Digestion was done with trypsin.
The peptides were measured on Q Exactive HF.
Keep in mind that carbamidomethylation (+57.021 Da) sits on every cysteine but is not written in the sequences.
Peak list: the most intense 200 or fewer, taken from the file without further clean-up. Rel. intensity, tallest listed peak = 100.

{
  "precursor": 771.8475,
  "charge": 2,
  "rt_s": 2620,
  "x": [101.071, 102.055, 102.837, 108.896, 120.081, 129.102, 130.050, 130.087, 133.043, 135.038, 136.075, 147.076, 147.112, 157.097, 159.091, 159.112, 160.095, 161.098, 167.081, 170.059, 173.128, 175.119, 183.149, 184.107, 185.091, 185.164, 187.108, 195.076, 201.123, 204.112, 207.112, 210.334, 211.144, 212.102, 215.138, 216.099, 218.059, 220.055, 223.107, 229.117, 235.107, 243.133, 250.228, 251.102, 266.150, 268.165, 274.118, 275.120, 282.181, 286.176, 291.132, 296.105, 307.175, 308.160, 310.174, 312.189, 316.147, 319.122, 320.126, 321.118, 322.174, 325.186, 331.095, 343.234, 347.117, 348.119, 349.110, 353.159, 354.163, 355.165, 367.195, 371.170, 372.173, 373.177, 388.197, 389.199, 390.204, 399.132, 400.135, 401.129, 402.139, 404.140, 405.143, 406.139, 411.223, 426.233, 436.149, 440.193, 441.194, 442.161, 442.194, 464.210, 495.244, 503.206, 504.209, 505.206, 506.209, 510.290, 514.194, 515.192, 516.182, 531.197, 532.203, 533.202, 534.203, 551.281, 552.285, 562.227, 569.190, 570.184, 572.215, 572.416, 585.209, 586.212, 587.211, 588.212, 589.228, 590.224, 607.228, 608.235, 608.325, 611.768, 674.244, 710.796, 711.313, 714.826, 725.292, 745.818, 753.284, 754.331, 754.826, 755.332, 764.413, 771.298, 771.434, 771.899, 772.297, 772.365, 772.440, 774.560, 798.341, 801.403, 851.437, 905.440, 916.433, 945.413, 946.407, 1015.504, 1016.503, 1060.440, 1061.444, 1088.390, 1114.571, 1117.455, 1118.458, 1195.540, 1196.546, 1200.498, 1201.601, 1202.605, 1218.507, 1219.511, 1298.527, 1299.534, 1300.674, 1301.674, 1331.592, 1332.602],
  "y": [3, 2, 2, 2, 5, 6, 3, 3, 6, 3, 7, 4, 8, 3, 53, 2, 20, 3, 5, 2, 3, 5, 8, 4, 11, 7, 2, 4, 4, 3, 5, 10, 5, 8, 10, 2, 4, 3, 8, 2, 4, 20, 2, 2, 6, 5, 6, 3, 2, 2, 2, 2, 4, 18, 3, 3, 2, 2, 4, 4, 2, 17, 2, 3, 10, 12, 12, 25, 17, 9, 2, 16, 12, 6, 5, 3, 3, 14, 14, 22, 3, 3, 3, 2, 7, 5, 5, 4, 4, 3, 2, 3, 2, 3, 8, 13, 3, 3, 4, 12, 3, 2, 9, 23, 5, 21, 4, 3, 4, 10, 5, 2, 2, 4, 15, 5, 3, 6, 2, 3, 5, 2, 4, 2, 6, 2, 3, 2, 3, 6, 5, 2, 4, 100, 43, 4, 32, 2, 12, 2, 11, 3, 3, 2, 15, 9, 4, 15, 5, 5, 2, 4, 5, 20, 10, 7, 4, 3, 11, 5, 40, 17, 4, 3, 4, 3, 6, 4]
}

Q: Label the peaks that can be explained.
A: 147.112 y1 | 310.174 y2 | 367.195 y3 | 551.281 y5 | 711.313 y6 | 798.341 y7 | 945.413 y8 | 1060.440 y9 | 1117.455 y10 | 1218.507 y11 | 1331.592 y12 | 714.826 y13(2+) | 212.102 b2 | 325.186 b3 | 426.233 b4 | 129.102 y1-18 | 130.087 y1-17 | 1200.498 y11-18 | 195.076 b2-17 | 307.175 b3-18 | 308.160 b3-17 | 184.107 a2 | 312.189 PIT internal | 320.126 GDF internal | 120.081 immonium F | 133.043 immonium C(cam) | 136.075 immonium Y | 552.285 y5+i | 1061.444 y9+i | 1118.458 y10+i | 1219.511 y11+i | 1332.602 y12+i

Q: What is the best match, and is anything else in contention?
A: NPITGDFSCPSGYK
Estimated confidence: firm, 99%
Further peaks fit a co-eluting peptide: LEVSVVDEQNSPVK/2 at m/z 771.90, with 243.133 b2 | 343.234 y3 | 801.403 y7 | 916.433 y8 | 1015.504 y9 | 1114.571 y10 | 1201.601 y11 | 1300.674 y12